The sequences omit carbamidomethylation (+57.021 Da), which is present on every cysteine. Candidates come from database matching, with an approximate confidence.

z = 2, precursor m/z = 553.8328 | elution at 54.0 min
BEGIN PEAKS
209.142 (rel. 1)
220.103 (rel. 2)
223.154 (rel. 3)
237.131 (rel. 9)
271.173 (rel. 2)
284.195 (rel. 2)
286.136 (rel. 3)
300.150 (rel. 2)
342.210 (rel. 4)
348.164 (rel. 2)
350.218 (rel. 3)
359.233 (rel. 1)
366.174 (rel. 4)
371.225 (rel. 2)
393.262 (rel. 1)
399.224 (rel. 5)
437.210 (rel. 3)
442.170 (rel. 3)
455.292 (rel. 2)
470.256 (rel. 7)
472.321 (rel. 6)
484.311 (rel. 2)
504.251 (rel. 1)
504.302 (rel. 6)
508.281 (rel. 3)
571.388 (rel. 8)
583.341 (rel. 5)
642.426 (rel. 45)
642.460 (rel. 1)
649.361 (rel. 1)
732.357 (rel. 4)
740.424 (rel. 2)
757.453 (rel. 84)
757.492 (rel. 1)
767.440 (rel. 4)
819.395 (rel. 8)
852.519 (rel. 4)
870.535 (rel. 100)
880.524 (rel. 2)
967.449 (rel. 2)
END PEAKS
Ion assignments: 359.233 y3 +ALR; 472.321 y4 +L; 571.388 y5 +V; 642.426 y6 +A; 757.453 y7 +D; 870.535 y8 +I; 504.302 y9^2+ +H; 237.131 b2 +VH; 350.218 b3 +I; 271.173 y2-NH3; 342.210 y3-NH3; 455.292 y4-NH3; 740.424 y7-NH3; 852.519 y8-H2O; 209.142 a2; 284.195 AVL internal; 286.136 DAV internal; 366.174 HID internal; 399.224 IDAV internal; 437.210 HIDA internal
Possible peptides:
  VHIDAVLALR (0.99)
Monoisotopic mass: 1105.6608 Da | Precursor mass error: -8.8 ppm | Neutral mass: 1105.651 Da

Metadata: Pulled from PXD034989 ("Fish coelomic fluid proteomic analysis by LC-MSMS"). The protease used was trypsin. Instrument for these spectra: timsTOF Pro.